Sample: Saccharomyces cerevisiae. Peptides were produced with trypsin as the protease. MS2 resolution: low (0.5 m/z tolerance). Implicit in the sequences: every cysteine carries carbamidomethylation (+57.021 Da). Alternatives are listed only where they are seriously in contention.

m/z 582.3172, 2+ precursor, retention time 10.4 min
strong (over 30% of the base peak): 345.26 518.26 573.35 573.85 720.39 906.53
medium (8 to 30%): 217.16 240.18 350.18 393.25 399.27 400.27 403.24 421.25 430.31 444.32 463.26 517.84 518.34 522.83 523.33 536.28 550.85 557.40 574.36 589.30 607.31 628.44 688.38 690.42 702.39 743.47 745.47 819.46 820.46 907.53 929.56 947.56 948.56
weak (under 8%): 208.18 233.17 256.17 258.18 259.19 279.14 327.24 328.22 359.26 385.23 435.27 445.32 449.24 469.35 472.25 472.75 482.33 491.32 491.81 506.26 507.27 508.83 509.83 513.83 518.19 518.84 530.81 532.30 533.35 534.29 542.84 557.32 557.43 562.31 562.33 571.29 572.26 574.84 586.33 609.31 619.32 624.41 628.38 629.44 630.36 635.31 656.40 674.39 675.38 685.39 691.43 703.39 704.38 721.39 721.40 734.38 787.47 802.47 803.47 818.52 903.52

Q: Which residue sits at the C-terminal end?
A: T (threonine).

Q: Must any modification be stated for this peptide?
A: No, none.

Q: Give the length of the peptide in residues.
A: Residues: 10.

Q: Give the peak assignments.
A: 217.16 is y2, 345.26 is y3, 444.32 is y4, 557.40 is y5, 628.44 is y6, 743.47 is y7, 906.53 is y8, 517.84 is y9^2, 258.18 is b2, 421.25 is b3, 536.28 is b4, 607.31 is b5, 720.39 is b6, 819.46 is b7, 947.56 is b8, 522.83 is b9^2, 327.24 is y3-H2O, 240.18 is b2-H2O, 403.24 is b3-H2O, 518.26 is b4-H2O, 589.30 is b5-H2O, 702.39 is b6-H2O, 802.47 is b7-NH3, 929.56 is b8-H2O, 393.25 is a3, 573.35 is p-H2O^2, 445.32 is y4 M+1, 629.44 is y6 M+1, 721.39 is b6 M+1, 907.53 is y8 M+1, 948.56 is b8 M+1

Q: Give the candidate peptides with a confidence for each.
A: EKYDAIVKPT
How sure: 99%

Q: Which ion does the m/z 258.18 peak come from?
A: m/z 258.18 is assigned as b2, that is, the first 2 residues (EK), charge 1+.

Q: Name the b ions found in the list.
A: b2, b3, b4, b5, b6, b7, b8 and b9.

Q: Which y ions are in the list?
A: y2, y3, y4, y5, y6, y7, y8 and y9.

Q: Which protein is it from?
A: Protein PET10 (PET10, P36139), residues 200 to 209.